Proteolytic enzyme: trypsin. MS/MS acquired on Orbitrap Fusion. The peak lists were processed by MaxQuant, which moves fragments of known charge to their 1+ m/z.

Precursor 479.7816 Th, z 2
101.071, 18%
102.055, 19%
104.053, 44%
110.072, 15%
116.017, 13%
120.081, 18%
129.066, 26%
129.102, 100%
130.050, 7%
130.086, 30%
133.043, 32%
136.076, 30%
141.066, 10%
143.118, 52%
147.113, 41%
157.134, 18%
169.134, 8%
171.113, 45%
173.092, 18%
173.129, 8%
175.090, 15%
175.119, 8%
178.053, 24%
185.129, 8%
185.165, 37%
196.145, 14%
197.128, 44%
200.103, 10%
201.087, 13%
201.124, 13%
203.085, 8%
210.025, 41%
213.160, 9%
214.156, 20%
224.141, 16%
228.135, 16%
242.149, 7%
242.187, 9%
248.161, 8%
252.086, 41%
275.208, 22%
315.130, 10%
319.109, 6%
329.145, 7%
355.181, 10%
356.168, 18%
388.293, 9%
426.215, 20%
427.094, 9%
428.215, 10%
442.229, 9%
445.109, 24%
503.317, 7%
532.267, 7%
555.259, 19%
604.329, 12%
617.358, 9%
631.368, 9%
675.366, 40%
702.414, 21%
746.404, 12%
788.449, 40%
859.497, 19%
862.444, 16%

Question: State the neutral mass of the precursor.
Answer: 957.549 Da, calculated as (m/z − 1.00728) × 2.

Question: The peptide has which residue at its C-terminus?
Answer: Lysine, written K.

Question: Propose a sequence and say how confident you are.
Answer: VALAQEVTK
ID confidence: 0.99

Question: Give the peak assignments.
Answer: 147.113 -> y1, 248.161 -> y2, 604.329 -> y5, 675.366 -> y6, 788.449 -> y7, 171.113 -> b2, 129.102 -> y1-H2O, 130.086 -> y1-NH3, 143.118 -> a2, 329.145 -> int AQE, 428.215 -> int AQEV, 442.229 -> int LAQE, 101.071 -> imm(Q), 102.055 -> imm(E)

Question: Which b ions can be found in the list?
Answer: b2.

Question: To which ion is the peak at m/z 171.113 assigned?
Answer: That peak, m/z 171.113, is b2: the first 2 residues (VA), charge 1+.

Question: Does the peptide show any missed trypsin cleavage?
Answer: Zero missed sites.